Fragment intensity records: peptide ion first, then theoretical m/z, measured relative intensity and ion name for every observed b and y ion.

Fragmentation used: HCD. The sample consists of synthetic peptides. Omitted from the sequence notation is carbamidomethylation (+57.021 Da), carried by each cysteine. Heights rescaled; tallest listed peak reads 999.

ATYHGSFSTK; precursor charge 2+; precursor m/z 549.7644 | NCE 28
147.113 339 y1
173.092 125 b2
248.160 161 y2
335.193 89 y3
382.190 928 y7^2
463.722 785 y8^2
473.214 196 b4
514.246 392 y9^2
569.293 71 y5
617.268 54 b6
626.314 999 y6
763.373 785 y7
851.368 71 b8
926.437 321 y8
952.416 107 b9

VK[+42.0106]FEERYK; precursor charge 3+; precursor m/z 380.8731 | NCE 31
147.113 100 y1
233.642 20 y3^2
270.181 160 b2
298.164 60 y4^2
310.176 50 y2
362.685 50 y5^2
417.250 30 b3
436.219 370 y6^2
466.277 150 y3
521.272 460 y7^2
595.320 569 y4
724.362 999 y5
871.431 569 y6

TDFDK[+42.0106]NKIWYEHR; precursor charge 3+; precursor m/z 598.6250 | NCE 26
175.119 40 y1
217.082 240 b2
302.646 20 y4^2
312.178 100 y2
364.150 20 b3
395.685 90 y5^2
441.220 90 y3
446.214 20 b7^2
452.227 30 y6^2
479.177 20 b4
502.756 20 b8^2
516.275 20 y7^2
573.296 70 y8^2
595.796 30 b9^2
604.284 250 y4
649.283 20 b5
658.349 170 y9^2
677.327 10 b10^2
715.862 360 y10^2
763.326 20 b6
789.397 999 y11^2
790.363 400 y5
846.910 280 y12^2
891.421 60 b7
903.447 90 y6
1004.505 80 b8
1031.542 20 y7

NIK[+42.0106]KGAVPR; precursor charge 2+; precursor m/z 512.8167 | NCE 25
175.119 40 y1
228.134 250 b2
272.172 280 y2
371.240 60 y3
398.240 609 b3
399.253 919 y7^2
442.277 70 y4
455.795 340 y8^2
499.299 999 y5
526.335 50 b4
627.394 719 y6
654.393 50 b6
753.462 200 b7
797.499 729 y7

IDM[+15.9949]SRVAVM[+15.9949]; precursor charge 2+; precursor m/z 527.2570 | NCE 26
166.053 999 y1
229.118 194 b2
265.122 373 y2
336.159 89 y3
376.154 75 b3
395.200 104 b7^2
413.202 134 y7^2
435.227 45 y4
444.734 75 b8^2
470.715 149 y8^2
591.328 60 y5
619.287 89 b5
678.360 239 y6
718.355 149 b6
789.392 462 b7
825.396 328 y7
888.461 939 b8
940.423 492 y8

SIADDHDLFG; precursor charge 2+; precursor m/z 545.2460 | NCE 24
201.123 529 b2
223.108 330 y2
272.160 60 b3
377.654 20 b7^2
434.196 50 b8^2
445.188 40 y8^2
501.730 40 y9^2
507.730 90 b9^2
588.278 20 y5
639.273 30 b6
703.305 30 y6
754.300 70 b7
818.332 120 y7
867.384 529 b8
889.369 999 y8

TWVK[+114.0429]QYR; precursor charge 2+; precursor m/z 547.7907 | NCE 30
175.119 90 y1
288.134 559 b2
338.182 100 y2
354.693 20 y4^2
387.203 30 b3
404.227 140 y5^2
466.241 170 y3
497.267 110 y6^2
629.341 10 b4
708.379 559 y4
807.447 999 y5
993.526 40 y6

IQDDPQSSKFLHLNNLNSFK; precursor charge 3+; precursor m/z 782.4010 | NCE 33
147.113 230 y1
242.150 629 b2
294.181 150 y2
357.177 180 b3
381.213 200 y3
472.204 170 b4
495.256 190 y4
543.788 90 y9^2
569.257 20 b5
600.330 20 y10^2
608.340 100 y5
673.864 20 y11^2
722.383 100 y6
737.912 60 y12^2
781.428 80 y13^2
824.944 220 y14^2
836.426 330 y7
869.431 20 b15^2
888.973 60 y15^2
937.500 999 y16^2
949.510 400 y8
982.995 20 b17^2
995.013 180 y17^2
1052.526 300 y18^2
1086.569 340 y9
1116.556 60 y19^2
1199.653 140 y10
1346.722 120 y11
1474.817 20 y12
1648.881 30 y14

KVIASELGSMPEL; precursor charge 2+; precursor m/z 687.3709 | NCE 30
132.102 40 y1
261.145 40 y2
341.255 40 b3
358.197 999 y3
412.292 30 b4
489.238 60 y4
499.324 20 b5
628.366 40 b6
741.451 50 b7
798.472 40 b8
885.504 130 b9
1016.544 280 b10
1242.640 30 b12

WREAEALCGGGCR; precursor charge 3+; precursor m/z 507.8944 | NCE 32
175.119 70 y1
196.589 10 y3^2
225.100 40 y4^2
253.611 20 y5^2
333.626 180 y6^2
335.150 30 y2
336.659 20 b5^2
343.188 20 b2
372.177 50 b6^2
392.171 100 y3
449.193 220 y4
506.214 999 y5
543.267 40 b4
666.245 839 y6
672.310 330 b5
743.347 809 b6
779.329 60 y7
856.431 370 b7